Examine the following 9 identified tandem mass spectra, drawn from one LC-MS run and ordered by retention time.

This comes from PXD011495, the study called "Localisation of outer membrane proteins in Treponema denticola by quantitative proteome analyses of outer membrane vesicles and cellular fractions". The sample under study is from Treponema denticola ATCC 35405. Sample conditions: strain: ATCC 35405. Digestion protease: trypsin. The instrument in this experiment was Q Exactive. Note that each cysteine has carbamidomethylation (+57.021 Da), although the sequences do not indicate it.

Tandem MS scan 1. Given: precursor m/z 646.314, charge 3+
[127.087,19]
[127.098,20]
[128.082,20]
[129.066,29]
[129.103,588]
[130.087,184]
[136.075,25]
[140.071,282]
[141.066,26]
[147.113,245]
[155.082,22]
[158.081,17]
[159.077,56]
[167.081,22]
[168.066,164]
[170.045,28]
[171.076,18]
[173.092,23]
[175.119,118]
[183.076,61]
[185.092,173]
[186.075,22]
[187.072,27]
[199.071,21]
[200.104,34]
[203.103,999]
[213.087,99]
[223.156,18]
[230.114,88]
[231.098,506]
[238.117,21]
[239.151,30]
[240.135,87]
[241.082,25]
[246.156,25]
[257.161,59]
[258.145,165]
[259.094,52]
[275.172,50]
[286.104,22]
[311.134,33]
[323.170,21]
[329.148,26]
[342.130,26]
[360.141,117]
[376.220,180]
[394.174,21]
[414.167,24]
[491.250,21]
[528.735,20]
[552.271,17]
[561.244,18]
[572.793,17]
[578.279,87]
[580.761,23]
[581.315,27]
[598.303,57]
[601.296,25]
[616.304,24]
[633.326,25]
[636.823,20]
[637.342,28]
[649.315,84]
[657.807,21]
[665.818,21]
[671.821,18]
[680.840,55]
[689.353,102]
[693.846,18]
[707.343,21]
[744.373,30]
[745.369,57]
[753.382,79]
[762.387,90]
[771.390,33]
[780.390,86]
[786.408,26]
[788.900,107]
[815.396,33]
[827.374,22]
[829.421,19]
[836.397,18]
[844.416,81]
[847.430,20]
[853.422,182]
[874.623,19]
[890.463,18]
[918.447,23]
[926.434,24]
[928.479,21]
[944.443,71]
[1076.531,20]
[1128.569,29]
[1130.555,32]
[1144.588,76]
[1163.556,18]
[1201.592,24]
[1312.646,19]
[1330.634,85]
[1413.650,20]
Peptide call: TEEAQTDRKDIASDTQK isolated at M+1
Est. probability: 99%
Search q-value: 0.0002
What each peak is: y1-H2O = 129.10, y1-NH3 = 130.09, int AS-H2O = 141.07, y1 = 147.11, int AS = 159.08, int AQ = 200.10, a2 = 203.10, b2-H2O = 213.09, int QT = 230.11, b2 = 231.10, int EE-H2O = 241.08, y2-H2O = 257.16, y2-NH3 = 258.15, int EE = 259.09, y2 = 275.17, int EAQ-H2O = 311.13, int EAQ = 329.15, b3-H2O = 342.13, b3 = 360.14, y3 = 376.22, y4 = 491.25, y5 = 578.28, y10++ = 581.32, y6 = 649.32, y12-NH3++ = 680.84, y12++ = 689.35, y13-H2O++ = 744.37, y7-NH3 = 745.37, y13++ = 753.38, y14-NH3++ = 780.39, y14++ = 788.90, y15-H2O++ = 844.42, y15++ = 853.42, y10-NH3 = 1144.59

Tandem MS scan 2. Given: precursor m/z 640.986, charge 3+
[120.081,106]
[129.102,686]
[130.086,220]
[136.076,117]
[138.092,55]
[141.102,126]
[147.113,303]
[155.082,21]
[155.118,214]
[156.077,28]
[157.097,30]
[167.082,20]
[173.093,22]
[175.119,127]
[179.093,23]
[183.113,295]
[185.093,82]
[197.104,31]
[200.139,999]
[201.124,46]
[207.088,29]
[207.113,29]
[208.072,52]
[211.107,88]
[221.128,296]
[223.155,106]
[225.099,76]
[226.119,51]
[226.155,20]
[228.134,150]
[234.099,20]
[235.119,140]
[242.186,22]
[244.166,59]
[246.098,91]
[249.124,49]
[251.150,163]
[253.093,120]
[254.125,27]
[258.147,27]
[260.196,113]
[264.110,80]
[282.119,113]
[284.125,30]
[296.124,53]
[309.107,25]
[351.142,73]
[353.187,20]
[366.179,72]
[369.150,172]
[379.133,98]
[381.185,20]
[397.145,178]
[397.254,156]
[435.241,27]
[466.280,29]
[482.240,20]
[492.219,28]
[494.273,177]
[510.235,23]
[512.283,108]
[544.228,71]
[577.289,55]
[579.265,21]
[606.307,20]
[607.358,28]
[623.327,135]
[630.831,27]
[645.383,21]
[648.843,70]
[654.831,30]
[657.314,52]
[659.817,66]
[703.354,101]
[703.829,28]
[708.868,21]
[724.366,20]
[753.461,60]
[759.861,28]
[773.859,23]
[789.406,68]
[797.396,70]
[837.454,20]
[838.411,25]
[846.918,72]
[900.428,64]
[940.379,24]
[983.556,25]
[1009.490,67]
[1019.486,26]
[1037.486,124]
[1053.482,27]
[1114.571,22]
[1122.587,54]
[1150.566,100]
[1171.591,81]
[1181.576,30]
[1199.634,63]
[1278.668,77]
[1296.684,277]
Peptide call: NLDGSHPSETEIKDHIK isolated at M+1
Est. probability: 99%
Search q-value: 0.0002
What each peak is: y1-H2O = 129.10, y1-NH3 = 130.09, y1 = 147.11, a2 = 200.14, b2-NH3 = 211.11, b2 = 228.13, y2-H2O = 242.19, y2 = 260.20, int GSH-H2O = 264.11, int GSH = 282.12, int DHI = 366.18, int DGSH = 397.15, y3 = 397.25, y4-H2O = 494.27, y4 = 512.28, int PSETE = 544.23, y11++ = 648.84, int PSETEI = 657.31, y12-NH3++ = 708.87, y6 = 753.46, y14++ = 789.41, y15-NH3++ = 838.41, y15++ = 846.92, y8 = 983.56, y10 = 1199.63, y11-H2O = 1278.67, y11 = 1296.68

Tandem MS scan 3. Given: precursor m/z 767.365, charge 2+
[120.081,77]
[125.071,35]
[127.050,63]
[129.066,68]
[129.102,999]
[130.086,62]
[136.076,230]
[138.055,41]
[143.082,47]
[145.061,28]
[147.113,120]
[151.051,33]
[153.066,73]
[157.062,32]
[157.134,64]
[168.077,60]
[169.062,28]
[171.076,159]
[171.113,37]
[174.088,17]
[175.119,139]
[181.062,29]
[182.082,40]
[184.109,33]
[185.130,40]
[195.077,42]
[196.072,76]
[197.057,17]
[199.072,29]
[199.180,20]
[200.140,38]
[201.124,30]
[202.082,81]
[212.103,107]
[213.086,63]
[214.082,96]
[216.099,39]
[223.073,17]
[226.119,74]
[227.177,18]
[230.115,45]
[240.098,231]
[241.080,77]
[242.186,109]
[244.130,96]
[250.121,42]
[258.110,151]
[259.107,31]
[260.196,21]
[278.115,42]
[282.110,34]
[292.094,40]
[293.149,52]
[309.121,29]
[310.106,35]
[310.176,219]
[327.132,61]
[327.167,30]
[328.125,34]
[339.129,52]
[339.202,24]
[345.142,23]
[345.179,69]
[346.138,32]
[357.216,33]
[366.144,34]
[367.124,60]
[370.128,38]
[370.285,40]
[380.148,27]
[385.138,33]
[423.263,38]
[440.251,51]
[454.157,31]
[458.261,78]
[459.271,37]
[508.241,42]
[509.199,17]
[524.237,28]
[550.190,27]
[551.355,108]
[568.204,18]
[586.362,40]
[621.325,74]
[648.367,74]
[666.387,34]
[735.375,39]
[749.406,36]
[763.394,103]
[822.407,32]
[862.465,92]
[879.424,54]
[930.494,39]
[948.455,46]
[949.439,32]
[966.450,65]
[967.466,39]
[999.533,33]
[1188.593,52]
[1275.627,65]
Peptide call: [Carbamyl]-TNSGSNYTDKLKY
Est. probability: 90%
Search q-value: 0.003
What each peak is: Y immonium = 136.08, b1 = 145.06, y1 = 182.08, b2 = 259.11, y2-NH3 = 293.15, y2 = 310.18, b3-H2O = 328.13, b3 = 346.14, y3 = 423.26, y4 = 551.36, y5-H2O = 648.37, y5 = 666.39, y7 = 930.49, y10 = 1188.59, y11 = 1275.63

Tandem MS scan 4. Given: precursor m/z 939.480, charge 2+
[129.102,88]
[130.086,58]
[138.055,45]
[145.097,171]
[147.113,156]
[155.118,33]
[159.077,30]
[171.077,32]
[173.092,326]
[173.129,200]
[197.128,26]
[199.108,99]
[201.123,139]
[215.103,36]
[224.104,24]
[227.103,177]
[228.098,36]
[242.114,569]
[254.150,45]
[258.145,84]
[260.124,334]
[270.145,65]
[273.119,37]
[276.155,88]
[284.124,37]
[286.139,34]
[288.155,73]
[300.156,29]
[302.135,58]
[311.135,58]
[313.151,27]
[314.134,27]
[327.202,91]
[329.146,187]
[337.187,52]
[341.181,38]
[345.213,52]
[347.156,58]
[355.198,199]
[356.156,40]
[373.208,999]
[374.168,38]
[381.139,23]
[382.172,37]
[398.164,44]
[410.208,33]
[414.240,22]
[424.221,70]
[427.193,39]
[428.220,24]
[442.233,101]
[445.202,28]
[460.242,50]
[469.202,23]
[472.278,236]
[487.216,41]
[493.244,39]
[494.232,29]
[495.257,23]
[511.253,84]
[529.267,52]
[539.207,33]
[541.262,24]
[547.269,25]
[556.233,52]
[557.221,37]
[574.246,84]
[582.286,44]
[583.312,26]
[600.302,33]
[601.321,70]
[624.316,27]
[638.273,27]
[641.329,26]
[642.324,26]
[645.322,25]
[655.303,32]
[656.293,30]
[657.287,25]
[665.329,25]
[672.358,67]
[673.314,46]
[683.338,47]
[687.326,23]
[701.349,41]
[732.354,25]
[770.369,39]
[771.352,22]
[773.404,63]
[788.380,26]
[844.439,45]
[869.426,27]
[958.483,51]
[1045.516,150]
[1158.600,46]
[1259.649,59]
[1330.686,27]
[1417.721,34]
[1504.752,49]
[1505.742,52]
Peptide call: TASISSATISNATAEVPEK isolated at M+1
Est. probability: 99%
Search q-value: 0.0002
What each peak is: y1-H2O = 129.10, y1-NH3 = 130.09, a2 = 145.10, y1 = 147.11, int AS = 159.08, b2 = 173.09, int SI-CO = 173.13, int VP = 197.13, int PE-CO = 199.11, int SI = 201.12, int PE = 227.10, b3-H2O = 242.11, y2-H2O = 258.15, b3 = 260.12, int SIS-H2O = 270.15, int SNA = 273.12, y2 = 276.16, int TAE-H2O = 284.12, int SIS = 288.16, int AEV = 300.16, int TAE = 302.14, a4 = 345.21, int SSAT = 347.16, b4-H2O = 355.20, b4 = 373.21, int SNAT = 374.17, b5-H2O = 442.23, b5 = 460.24, y4 = 472.28, b6-H2O = 529.27, b6 = 547.27, y5-H2O = 583.31, b7-H2O = 600.30, y5 = 601.32, y6 = 672.36, b8-H2O = 701.35, y7 = 773.40, y8 = 844.44, y9 = 958.48, y10 = 1045.52, y11 = 1158.60, y12 = 1259.65, y13 = 1330.69, y14 = 1417.72, b16 = 1504.75

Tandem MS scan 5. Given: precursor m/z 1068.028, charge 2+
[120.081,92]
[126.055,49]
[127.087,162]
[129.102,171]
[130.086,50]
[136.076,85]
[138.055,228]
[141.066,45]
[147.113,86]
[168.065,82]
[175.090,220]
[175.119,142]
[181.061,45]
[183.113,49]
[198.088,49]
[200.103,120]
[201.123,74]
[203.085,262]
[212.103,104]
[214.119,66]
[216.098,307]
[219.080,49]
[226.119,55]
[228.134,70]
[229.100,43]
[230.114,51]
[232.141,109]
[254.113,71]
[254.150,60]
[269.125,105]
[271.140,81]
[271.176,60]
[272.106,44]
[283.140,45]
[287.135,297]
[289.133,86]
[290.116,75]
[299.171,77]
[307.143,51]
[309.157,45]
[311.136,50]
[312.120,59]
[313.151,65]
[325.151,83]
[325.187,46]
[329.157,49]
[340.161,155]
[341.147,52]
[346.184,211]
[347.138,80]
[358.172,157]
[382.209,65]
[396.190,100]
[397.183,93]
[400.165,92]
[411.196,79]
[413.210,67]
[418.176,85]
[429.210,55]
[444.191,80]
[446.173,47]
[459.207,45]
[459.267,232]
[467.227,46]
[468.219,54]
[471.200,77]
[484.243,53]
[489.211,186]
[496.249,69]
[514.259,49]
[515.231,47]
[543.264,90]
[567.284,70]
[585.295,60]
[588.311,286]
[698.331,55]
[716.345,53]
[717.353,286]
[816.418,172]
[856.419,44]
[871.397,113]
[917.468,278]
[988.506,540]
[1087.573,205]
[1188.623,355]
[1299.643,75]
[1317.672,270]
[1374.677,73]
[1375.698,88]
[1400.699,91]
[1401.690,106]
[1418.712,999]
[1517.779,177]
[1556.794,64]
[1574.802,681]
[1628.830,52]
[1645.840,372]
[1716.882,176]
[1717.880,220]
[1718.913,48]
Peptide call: AMSQAAGVTETVATVEQ[Deamidated]INGR isolated at M+1
Est. probability: 90%
What each peak is: a2 = 175.09, y1 = 175.12, int VT-H2O = 183.11, int SQ-H2O = 198.09, int QA = 200.10, int VT = 201.12, b2 = 203.09, int SQ = 216.10, int MS = 219.08, int IN = 228.13, y2 = 232.14, int SQA-H2O = 269.13, int QAA = 271.14, b3-H2O = 272.11, int SQA = 287.14, b3 = 290.12, int AAGV = 299.17, y3-NH3 = 329.16, y3 = 346.18, int MSQ = 347.14, int SQAA = 358.17, b4-H2O = 400.17, b4 = 418.18, int TVEQ[Deamidated] = 459.21, y4 = 459.27, b5-H2O = 471.20, b5 = 489.21, y5 = 588.31, b8-H2O = 698.33, b8 = 716.35, y6 = 717.35, y7 = 816.42, y8 = 917.47, y9 = 988.51, y10 = 1087.57, y11 = 1188.62, y12-H2O = 1299.64, y12 = 1317.67, y13-NH3 = 1401.69, y13 = 1418.71, y14 = 1517.78, y15-H2O = 1556.79, y15 = 1574.80, y16 = 1645.84, y17 = 1716.88, y17 isotope = 1717.88

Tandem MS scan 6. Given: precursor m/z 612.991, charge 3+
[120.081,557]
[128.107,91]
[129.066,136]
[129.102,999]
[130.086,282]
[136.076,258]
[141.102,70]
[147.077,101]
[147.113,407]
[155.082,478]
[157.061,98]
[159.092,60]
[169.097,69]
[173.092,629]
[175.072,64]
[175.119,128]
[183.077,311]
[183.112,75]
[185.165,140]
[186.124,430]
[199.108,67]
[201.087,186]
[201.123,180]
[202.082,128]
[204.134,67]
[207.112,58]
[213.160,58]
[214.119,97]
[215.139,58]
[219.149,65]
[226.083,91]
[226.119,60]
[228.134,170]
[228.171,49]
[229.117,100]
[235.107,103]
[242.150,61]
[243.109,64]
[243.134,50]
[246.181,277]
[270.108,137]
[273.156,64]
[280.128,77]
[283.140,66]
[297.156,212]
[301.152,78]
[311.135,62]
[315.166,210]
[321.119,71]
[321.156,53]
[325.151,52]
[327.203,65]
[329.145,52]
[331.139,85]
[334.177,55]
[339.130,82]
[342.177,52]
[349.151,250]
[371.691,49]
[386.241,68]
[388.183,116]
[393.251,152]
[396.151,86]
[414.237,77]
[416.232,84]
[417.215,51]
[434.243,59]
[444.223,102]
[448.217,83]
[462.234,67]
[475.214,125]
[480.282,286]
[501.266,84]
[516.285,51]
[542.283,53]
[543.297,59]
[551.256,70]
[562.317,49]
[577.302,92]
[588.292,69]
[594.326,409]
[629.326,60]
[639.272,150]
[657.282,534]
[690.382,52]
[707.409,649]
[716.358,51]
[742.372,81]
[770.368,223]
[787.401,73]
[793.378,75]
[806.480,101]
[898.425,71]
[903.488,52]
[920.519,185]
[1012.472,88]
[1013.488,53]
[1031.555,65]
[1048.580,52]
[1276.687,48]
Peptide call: EASSGKDIQNVLNSFVK isolated at M+1
Est. probability: 99%
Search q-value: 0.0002
What each peak is: F immonium = 120.08, y1-H2O = 129.10, y1-NH3 = 130.09, int SS-CO = 147.08, y1 = 147.11, int SS-H2O = 157.06, a2 = 173.09, int SS = 175.07, b2-H2O = 183.08, int VL-CO = 185.17, int GK = 186.12, b2 = 201.09, int DI-CO = 201.12, int NS = 202.08, int SF-CO = 207.11, int VL = 213.16, int NV = 214.12, int LN = 228.13, y2-H2O = 228.17, int DI = 229.12, int SF = 235.11, int IQ = 242.15, int QN = 243.11, y2 = 246.18, b3-H2O = 270.11, int SGK = 273.16, int LNS-H2O = 297.16, int GKD = 301.15, int LNS = 315.17, int NVL = 327.20, b7-H2O++ = 329.15, int NSF-H2O = 331.14, int SFV = 334.18, int QNV = 342.18, int NSF = 349.15, int SGKD = 388.18, y3 = 393.25, int GKDI = 414.24, int NSFV = 448.22, int LNSF = 462.23, y4 = 480.28, y9-NH3++ = 516.29, y5-NH3 = 577.30, y5 = 594.33, b7-H2O = 657.28, y6-NH3 = 690.38, y6 = 707.41, b8-H2O = 770.37, y7 = 806.48, b9-H2O = 898.43, y8-NH3 = 903.49, y8 = 920.52, b10-H2O = 1012.47, y9-NH3 = 1031.56, y9 = 1048.58, y11 = 1276.69

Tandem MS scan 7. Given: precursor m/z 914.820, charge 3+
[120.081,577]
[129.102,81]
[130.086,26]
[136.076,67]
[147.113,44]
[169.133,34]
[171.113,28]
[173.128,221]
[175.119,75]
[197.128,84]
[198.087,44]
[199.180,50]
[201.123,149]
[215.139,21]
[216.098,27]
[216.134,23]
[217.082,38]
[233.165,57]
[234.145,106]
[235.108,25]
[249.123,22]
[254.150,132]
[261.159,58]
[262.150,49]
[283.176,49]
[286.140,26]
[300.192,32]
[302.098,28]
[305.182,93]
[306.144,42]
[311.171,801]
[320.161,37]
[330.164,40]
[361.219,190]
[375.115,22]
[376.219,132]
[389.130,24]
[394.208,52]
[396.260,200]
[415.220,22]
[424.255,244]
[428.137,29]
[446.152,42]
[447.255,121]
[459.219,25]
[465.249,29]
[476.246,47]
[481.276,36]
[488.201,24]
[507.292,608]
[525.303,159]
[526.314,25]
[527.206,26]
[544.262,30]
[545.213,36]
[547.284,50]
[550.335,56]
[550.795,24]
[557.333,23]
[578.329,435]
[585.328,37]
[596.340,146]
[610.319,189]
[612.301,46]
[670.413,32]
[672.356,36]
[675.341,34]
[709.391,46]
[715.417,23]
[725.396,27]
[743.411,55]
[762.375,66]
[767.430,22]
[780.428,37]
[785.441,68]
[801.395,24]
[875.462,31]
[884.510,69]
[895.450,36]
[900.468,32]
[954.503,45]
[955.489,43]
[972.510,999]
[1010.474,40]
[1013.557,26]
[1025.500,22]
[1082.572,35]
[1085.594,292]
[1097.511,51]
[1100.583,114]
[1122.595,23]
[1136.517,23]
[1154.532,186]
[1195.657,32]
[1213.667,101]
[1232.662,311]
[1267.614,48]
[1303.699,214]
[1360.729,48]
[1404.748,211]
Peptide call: SIVDEKLVSELFLIGSDDAVYAAASK isolated at M+2
Est. probability: 99%
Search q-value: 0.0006
What each peak is: F immonium = 120.08, y1-H2O = 129.10, y1-NH3 = 130.09, Y immonium = 136.08, y1 = 147.11, a2 = 173.13, b2 = 201.12, y2-H2O = 216.13, y2 = 234.15, int DAV = 286.14, b3 = 300.19, int DDA = 302.10, y3 = 305.18, int YAA = 306.14, int SEL = 330.16, int GSDD = 375.12, y4 = 376.22, int SDDA = 389.13, b4 = 415.22, y5 = 447.26, b5 = 544.26, b10++ = 550.80, y6 = 610.32, b6 = 672.36, y7 = 709.39, b7-H2O = 767.43, y8 = 780.43, b7 = 785.44, b8 = 884.51, y9 = 895.45, y10 = 1010.47, b10-H2O = 1082.57, y11 = 1097.51, b10 = 1100.58, y12-H2O = 1136.52, y12 = 1154.53, b11-H2O = 1195.66, b11 = 1213.67, y13 = 1267.61, b12 = 1360.73

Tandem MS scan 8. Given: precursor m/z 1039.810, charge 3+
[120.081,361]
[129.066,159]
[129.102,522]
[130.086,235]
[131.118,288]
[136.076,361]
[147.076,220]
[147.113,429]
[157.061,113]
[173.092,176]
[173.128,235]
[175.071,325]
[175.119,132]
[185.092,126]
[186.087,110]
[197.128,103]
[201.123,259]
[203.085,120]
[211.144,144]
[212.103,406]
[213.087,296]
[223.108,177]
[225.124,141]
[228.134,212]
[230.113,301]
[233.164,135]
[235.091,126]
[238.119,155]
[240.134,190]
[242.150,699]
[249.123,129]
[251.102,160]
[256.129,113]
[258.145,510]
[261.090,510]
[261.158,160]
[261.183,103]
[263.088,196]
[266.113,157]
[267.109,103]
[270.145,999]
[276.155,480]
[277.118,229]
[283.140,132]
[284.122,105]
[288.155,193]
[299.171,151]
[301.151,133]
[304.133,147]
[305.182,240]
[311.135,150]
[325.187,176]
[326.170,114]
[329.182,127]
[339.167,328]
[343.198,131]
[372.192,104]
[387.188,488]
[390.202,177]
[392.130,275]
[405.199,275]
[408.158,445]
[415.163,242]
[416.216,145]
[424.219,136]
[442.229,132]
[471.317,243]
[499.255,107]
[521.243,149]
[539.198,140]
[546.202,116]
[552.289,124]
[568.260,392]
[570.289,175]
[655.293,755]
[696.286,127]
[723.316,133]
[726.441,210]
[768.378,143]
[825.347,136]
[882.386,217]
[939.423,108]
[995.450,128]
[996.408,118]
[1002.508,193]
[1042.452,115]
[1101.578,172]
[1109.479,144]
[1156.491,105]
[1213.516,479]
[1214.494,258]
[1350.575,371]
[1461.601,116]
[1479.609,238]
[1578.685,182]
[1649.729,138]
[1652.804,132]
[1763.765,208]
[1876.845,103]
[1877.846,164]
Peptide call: SSLQTAMMEFLLNAVEHGNCNISYEEK isolated at M+2
Est. probability: 98%
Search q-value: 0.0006
What each peak is: F immonium = 120.08, y1-H2O = 129.10, y1-NH3 = 130.09, Y immonium = 136.08, a2 = 147.08, y1 = 147.11, b2-H2O = 157.06, int TA = 173.09, int SL-CO = 173.13, b2 = 175.07, int NA = 186.09, int SL = 201.12, int AM = 203.09, int QT-H2O = 212.10, int SY-CO = 223.11, int LN = 228.13, int QT = 230.11, int FL-CO = 233.16, int MM-CO = 235.09, int LQ = 242.15, int EF-CO = 249.12, int SY = 251.10, y2-H2O = 258.15, int ME = 261.09, int FL = 261.16, int MM = 263.09, int EH = 267.11, b3-H2O = 270.15, y2 = 276.16, int EF = 277.12, int QTA-H2O = 283.14, b3 = 288.16, int LNA = 299.17, int QTA = 301.15, int TAM = 304.13, int LQT-H2O = 325.19, int SLQ = 329.18, int LQT = 343.20, int EFL-H2O = 372.19, y3-H2O = 387.19, int EFL = 390.20, int MME = 392.13, y3 = 405.20, int MEF = 408.16, b4 = 416.22, b5-H2O = 499.26, int MEFL = 521.24, int MMEF = 539.20, y4 = 568.26, b6-H2O = 570.29, y5 = 655.29, y6 = 768.38, y15++ = 882.39, y8 = 1042.45, y9 = 1156.49, y10 = 1213.52, y11 = 1350.58, y12-H2O = 1461.60, y12 = 1479.61, y13 = 1578.69, y14 = 1649.73, y15 = 1763.77, y16 = 1876.85, y16 isotope = 1877.85

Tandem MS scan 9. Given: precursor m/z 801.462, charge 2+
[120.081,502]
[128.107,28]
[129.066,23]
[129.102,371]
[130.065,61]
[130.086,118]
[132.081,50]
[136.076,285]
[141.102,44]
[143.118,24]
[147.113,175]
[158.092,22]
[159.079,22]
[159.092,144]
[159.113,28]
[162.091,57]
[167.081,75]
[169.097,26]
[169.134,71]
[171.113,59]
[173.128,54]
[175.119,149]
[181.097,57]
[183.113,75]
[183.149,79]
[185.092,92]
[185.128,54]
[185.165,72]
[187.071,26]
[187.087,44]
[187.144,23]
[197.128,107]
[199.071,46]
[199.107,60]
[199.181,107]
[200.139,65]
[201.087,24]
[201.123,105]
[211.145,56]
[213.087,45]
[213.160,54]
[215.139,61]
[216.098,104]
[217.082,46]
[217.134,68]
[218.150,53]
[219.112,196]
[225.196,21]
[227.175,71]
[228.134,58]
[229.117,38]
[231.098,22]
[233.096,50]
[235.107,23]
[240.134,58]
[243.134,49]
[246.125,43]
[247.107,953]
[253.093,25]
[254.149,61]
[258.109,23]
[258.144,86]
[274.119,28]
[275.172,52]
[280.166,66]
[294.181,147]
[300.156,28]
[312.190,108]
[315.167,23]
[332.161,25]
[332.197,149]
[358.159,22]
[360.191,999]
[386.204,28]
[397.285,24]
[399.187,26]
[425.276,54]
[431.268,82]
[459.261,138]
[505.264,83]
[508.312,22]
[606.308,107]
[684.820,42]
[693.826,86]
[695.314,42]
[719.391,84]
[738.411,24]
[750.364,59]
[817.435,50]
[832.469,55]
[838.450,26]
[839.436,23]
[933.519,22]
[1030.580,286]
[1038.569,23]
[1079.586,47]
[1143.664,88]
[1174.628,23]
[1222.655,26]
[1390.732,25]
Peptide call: [Delta:H(2)C(2)]-YGLVLPTLLTTEQK
Est. probability: 90%
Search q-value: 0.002
What each peak is: y1-H2O = 129.10, y1-NH3 = 130.09, Y immonium = 136.08, int GL-CO = 143.12, y1 = 147.11, a1 = 162.09, int GL = 171.11, int PT-H2O = 181.10, int LP-CO = 183.15, int LV-CO = 185.17, int TL-CO = 187.14, int TL-H2O = 197.13, int PT = 199.11, int LL-CO = 199.18, int LP = 211.15, int TE-H2O = 213.09, int LV = 213.16, int TL = 215.14, a2 = 219.11, int LL = 227.18, int TE = 231.10, b2 = 247.11, int EQ = 258.11, y2-NH3 = 258.14, y2 = 275.17, int LPT-H2O = 294.18, int LPT = 312.19, a3 = 332.20, b3 = 360.19, y3-H2O = 386.20, int LPTL = 425.28, a4 = 431.27, b4 = 459.26, y4 = 505.26, y5 = 606.31, y6 = 719.39, y7 = 832.47, y8 = 933.52, y9 = 1030.58, y10 = 1143.66